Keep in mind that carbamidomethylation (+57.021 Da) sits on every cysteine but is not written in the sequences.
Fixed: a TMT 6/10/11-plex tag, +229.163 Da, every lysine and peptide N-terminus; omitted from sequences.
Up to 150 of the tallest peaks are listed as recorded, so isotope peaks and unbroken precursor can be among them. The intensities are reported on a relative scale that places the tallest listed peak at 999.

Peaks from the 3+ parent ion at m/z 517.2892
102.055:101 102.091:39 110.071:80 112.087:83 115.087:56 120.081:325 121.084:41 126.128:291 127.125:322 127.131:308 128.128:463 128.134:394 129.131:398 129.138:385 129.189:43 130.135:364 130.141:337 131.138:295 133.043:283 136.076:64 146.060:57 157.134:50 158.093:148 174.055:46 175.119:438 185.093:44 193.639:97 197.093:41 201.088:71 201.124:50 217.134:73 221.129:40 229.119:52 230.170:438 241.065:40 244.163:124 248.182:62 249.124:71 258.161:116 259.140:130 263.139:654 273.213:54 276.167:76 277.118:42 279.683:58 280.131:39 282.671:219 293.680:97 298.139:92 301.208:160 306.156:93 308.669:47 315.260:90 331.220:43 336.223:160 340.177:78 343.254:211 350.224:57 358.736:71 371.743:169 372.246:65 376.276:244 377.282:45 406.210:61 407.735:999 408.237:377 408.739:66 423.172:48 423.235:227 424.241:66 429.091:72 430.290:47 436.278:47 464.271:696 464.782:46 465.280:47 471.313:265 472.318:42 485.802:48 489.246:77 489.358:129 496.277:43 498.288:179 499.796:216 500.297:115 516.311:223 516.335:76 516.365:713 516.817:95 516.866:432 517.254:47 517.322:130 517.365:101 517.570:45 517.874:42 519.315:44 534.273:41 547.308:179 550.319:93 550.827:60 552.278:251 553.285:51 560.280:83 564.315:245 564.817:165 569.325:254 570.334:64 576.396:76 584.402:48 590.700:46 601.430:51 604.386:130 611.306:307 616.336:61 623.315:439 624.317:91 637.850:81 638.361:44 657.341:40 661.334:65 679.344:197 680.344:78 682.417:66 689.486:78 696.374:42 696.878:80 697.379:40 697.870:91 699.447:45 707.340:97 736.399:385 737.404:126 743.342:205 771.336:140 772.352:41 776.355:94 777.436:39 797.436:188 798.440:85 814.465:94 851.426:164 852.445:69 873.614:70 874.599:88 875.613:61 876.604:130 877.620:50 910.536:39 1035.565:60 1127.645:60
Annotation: 175.12 = y1 +R, 276.17 = y2 +T, 423.24 = y3 +F, 552.28 = y4 +E, 623.32 = y5 +A, 736.40 = y6 +L, 851.43 = y7 +D, 193.64 = b1++ +R, 258.16 = b2++ +E, 293.68 = b3++ +A, 350.22 = b4++ +L, 814.47 = b5 +D, 407.74 = b5++, 499.80 = b7++ +LA, 564.32 = b8++ +E, 637.85 = b9++ +F, 158.09 = y1-NH3, 259.14 = y2-NH3, 406.21 = y3-NH3, 534.27 = y4-H2O, 498.29 = b2-NH3, 569.33 = b3-NH3, 797.44 = b5-NH3, 201.09 = internal EA, 201.12 = internal LD-CO, 221.13 = internal FT-CO, 229.12 = internal LD, 249.12 = internal FT, 277.12 = internal EF, 102.06 = imm(E), 112.09 = imm(R-NH3), 120.08 = imm(F), 230.17 = cleaved tag, 126.13 = tag reporter, 127.13 = tag reporter, 127.13 = tag reporter, 128.13 = tag reporter, 128.13 = tag reporter, 129.13 = tag reporter, 129.14 = tag reporter, 130.14 = tag reporter, 130.14 = tag reporter, 131.14 = tag reporter, 121.08 = imm(F) isotope, 408.24 = b5++ isotope, 408.74 = b5++ 2nd isotope, 424.24 = y3 isotope, 500.30 = b7++ isotope, 553.29 = y4 isotope, 564.82 = b8++ isotope, 624.32 = y5 isotope, 737.40 = y6 isotope, 798.44 = b5-NH3 isotope
Leading candidate: REALDLAEFTR [99%]
Molecular formula: C65[13C]4H113N18[15N]O21
Calculated mass: 1548.8463 Da
Precursor error: -0.3 ppm
Cleavages seen: 10 of 10
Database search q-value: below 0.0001
Measured neutral mass: 1548.846 Da

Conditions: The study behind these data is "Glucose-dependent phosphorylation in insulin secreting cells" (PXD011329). Sample source (organism): Rattus norvegicus. The study asks how glucose stimulation changes protein phosphorylation and kinase activity over time in insulin-secreting rat beta-cells. INS-1E cells were exposed to high glucose (16.7 mM) or kept at low glucose (2.5 mM) for 5, 30 and 60 min. Samples were TMT10plex-multiplexed, so each run holds several conditions, and both phospho-enriched and non-enriched fractions were analysed. Conditions of this sample: strain: INS-1E; material: cell lysate; medium: Krebs-Ringer bicarbonate HEPES buffer; multiplexed conditions: high glucose 16.7 mM and low glucose 2.5 mM at 5, 30 and 60 min. Digestion was done with trypsin. The measurements were made on LTQ Orbitrap Elite.